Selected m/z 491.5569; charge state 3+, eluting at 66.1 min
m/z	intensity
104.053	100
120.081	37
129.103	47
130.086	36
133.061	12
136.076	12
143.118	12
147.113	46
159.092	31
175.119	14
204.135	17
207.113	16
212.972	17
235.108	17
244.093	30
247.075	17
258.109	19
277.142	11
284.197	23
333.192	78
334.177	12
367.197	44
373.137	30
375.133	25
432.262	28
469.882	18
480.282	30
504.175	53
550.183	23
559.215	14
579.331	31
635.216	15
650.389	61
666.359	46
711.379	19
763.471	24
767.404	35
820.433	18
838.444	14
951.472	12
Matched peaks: y1 +K = 147.113; y2 +W = 333.192; y3 +V = 432.262; y4 +F = 579.331; y5 +S = 666.359; y6 +T = 767.404; y7 +A = 838.444; b2 +MD = 247.075; b3 +Q = 375.133; b4 +E = 504.175; b5 +M = 635.216; y1-H2O = 129.103; y1-NH3 = 130.086; y7-H2O = 820.433; y8-H2O = 951.472; int(SF-CO) = 207.113; int(SF) = 235.108; int(DQ) = 244.093; int(QE) = 258.109; int(SFV) = 334.177; int(DQE) = 373.137; immonium M = 104.053; immonium F = 120.081; immonium W = 159.092
Matches:
#1 MDQEMATSFVWK | confident
Molecular formula: C65H97N15O20S2
Explained intensity: 69%
Cleavages seen: 10 of 11
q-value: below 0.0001
From protein: Carboxylic ester hydrolase (BREH1, F6RL89)
Protein positions: 373-384
Precursor neutral mass: 1471.649 Da
Residues whose order the peaks leave open: M1-D2

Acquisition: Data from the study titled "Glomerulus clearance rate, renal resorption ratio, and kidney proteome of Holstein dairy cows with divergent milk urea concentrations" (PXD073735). The sample was prepared from Bos taurus. Sample details: strain: German Holstein; material: kidney cortex and medulla; medium: total mixed ration, 15% crude protein. The digestion used trypsin. Acquisition instrument: Q Exactive HF.